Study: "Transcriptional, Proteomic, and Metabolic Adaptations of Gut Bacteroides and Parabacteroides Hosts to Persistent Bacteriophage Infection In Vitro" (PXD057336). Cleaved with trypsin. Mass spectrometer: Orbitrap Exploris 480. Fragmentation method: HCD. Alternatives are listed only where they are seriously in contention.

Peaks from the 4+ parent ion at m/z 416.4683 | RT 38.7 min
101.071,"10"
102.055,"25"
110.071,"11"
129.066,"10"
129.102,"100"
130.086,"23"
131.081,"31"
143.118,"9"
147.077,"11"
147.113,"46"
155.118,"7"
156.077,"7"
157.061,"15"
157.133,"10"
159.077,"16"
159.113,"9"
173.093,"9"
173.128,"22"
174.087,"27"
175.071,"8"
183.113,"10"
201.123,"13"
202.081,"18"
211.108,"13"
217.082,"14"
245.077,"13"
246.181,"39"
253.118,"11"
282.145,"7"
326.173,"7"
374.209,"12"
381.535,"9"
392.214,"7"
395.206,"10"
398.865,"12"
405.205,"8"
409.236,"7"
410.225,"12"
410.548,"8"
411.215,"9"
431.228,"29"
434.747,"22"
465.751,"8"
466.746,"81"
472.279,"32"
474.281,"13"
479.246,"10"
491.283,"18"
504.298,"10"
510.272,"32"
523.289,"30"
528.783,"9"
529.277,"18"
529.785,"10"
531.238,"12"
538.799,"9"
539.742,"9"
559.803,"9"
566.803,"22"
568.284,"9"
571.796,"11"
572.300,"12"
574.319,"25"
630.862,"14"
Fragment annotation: 147.113 [y1]; 410.225 [y7^2]; 510.272 [y9^2]; 566.803 [y10^2]; 531.238 [b5]; 129.102 [y1-H2O]; 130.086 [y1-NH3]; 465.751 [y8-H2O^2]; 102.055 [imm(E)]
Likeliest peptide: KSADELAENTKSELK
P(correct): 0.90
Not ruled out: -
Modified residues: none | Share of listed intensity explained: 25% | Cleavages seen: 4 of 14 | Order not fixed by the main ion series: K1-E5, A7-E8, N9-L14